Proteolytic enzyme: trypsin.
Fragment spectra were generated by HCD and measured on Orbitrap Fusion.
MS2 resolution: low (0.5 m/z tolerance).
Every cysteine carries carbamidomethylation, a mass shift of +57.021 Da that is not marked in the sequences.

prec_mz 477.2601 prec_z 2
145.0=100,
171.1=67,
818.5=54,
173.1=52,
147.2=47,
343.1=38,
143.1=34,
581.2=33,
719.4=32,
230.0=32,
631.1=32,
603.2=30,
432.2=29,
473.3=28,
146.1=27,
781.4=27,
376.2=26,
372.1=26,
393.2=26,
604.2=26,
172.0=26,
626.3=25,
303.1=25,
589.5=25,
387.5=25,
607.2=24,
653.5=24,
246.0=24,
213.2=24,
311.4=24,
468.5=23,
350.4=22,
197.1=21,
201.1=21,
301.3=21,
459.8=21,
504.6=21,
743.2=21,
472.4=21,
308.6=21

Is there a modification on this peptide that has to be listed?
Reportable modification: yes; oxidation on M5.

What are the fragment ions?
147.2 y1+ +K | 246.0 y2+ +V | 393.2 y3+ +F | 653.5 y5+ +LM[Oxidation] | 781.4 y6+ +Q | 173.1 b2+ +TA | 301.3 b3+ +Q | 376.2 y3-NH3+ | 145.0 a2+ | 468.5 p-H2O++

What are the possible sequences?
TAQLM[Oxidation]FVK - 0.98

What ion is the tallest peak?
The ion observed at m/z 145.0 is a2+. It represents the first 2 residues (TA), charge 1+, minus CO.

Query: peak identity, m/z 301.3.
Ion b3+ is the peak at m/z 301.3: the first 3 residues (TAQ), charge 1+.

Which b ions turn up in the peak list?
b2 and b3.

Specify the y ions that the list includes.
y1, y2, y3, y5 and y6.